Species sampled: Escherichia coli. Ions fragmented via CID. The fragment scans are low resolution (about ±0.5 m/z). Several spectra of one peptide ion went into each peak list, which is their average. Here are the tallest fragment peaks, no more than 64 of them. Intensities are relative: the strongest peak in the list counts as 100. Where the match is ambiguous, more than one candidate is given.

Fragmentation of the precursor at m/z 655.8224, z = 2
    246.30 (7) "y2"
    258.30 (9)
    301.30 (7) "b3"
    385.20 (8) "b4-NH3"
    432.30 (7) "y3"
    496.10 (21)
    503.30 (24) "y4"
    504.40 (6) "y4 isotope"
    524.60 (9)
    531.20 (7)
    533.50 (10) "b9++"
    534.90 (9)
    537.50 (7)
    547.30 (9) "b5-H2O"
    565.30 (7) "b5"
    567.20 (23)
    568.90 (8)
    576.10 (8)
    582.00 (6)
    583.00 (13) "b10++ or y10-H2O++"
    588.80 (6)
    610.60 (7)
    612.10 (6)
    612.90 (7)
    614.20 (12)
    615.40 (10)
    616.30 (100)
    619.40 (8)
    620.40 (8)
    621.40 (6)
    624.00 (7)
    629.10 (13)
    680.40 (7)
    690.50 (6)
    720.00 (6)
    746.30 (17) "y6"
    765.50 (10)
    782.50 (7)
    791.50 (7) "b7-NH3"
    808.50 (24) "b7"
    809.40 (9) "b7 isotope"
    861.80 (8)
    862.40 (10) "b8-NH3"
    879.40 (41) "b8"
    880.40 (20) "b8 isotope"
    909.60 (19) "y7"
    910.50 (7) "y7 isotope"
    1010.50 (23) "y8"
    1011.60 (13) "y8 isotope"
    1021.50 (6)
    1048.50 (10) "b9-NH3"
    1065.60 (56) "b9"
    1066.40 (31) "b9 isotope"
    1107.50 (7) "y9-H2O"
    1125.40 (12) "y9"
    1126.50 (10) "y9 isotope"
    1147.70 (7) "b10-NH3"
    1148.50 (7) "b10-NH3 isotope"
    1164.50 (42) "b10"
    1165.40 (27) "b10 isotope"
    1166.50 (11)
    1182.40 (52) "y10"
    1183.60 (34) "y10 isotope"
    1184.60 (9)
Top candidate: KGDTYNEAWVK (0.99)
Mods: none
Molecular formula: C59H87N15O19
Matched intensity: 61%
Backbone bonds with an ion: 9 of 10
Species: Escherichia coli
Order not fixed by the main ion series: N6-E7